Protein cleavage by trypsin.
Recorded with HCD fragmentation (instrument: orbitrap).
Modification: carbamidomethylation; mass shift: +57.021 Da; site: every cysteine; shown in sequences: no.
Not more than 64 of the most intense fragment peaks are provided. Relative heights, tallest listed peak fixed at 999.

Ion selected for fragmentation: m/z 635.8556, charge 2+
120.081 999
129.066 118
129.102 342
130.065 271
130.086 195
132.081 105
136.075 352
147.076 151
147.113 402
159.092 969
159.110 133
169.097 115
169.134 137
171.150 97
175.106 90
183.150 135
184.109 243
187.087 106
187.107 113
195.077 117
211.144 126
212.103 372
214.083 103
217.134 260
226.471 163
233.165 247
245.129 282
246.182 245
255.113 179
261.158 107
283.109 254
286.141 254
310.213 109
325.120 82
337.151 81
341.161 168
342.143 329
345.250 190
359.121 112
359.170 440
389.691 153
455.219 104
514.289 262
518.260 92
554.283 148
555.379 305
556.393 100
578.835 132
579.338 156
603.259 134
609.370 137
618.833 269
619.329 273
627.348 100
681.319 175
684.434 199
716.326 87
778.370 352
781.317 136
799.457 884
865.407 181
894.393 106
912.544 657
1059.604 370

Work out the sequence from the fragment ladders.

The precursor appears at m/z 635.8556 with charge 2+; its neutral mass is 1269.697 Da.

We read the y series from the C-terminus, starting from water plus a proton (19.018):
y1 147.113: +128.095 = K
y2 246.182: +99.069 = V
y3 345.250: +99.068 = V
y5 555.379: +210.129 = possibly L/I + P (order not shown)
y6 684.434: +129.055 = E
y7 799.457: +115.023 = D
y8 912.544: +113.087 = L/I
y9 1059.604: +147.060 = F
How far from the last y ion to MH+? 211.10 = possibly N + P (order not shown)

b ions: N-terminus first, starting mass one proton (1.007):
b2 212.103: +211.096 = possibly N + P (order not shown)
b3 359.170: +147.067 = F
b ion 716.326: +357.156 = a stretch that the mass alone does not identify

So far the sequence reads <gap 211.096>FLDE<gap 210.129>VVK, with masses in place of the unread parts. Each L may be isoleucine.

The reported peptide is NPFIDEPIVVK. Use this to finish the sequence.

NP accounts for the 211.096 gap (calc. 211.096).
PI accounts for the 210.129 gap (calc. 210.137).
The whole peptide comes to 1269.697 Da, against 1269.697 measured.

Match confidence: near certain, 99%
Fragment assignments: 120.081 = Imm-F, 129.102 = y1-H2O, 130.086 = y1-NH3, 147.113 = y1, 183.150 = internal PI-CO, 184.109 = a2, 195.077 = b2-NH3, 211.144 = internal PI, 212.103 = b2, 217.134 = internal PF-CO, 233.165 = internal FI-CO, 245.129 = internal PF, 246.182 = y2, 261.158 = internal FI, 310.213 = internal PIV, 341.161 = b3-H2O, 342.143 = b3-NH3, 345.250 = y3, 359.170 = b3, 555.379 = y5, 578.835 = y10^2, 579.338 = y10^2+i, 627.348 = p-NH3^2, 684.434 = y6, 716.326 = b6, 799.457 = y7, 912.544 = y8, 1059.604 = y9